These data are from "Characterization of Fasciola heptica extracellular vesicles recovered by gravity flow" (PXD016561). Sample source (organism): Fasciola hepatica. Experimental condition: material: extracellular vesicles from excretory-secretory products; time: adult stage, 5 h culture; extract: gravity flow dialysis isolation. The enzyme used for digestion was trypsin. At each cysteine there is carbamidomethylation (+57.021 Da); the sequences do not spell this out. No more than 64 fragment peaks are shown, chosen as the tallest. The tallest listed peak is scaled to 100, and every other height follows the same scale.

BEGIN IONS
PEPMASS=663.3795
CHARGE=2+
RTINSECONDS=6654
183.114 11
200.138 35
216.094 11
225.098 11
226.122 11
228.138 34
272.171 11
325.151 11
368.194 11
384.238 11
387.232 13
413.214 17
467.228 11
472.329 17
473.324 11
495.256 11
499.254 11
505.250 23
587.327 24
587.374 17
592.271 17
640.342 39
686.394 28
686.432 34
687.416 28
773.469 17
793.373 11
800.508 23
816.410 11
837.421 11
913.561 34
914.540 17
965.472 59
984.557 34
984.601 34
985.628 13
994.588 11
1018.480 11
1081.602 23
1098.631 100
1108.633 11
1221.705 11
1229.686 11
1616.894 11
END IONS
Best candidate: NLNANLVDIALR
Confidence: 90%
Could also be: -
Modified residues: none; Molecular formula: C57H100N18O18; Calculated mass: 1324.7463 Da; Explained intensity: 42%; Bond coverage: 5 of 11; From protein: Tubulin polymerization-promoting protein (D915_001076, A0A2H1CVK1); Order not fixed by the main ion series: N1-L2, N5-L6, V7-D8, I9-R12
Peak labels: a(2) = 200.138, b(2) = 228.138, b(3)-NH3 = 325.151, b(4) = 413.214, y(4) = 472.329, b(6) = 640.342, y(6) = 686.432, b(8)-NH3 = 837.421, y(8) = 913.561, y(9) = 984.601, y(10)-NH3 = 1081.602, y(10) = 1098.631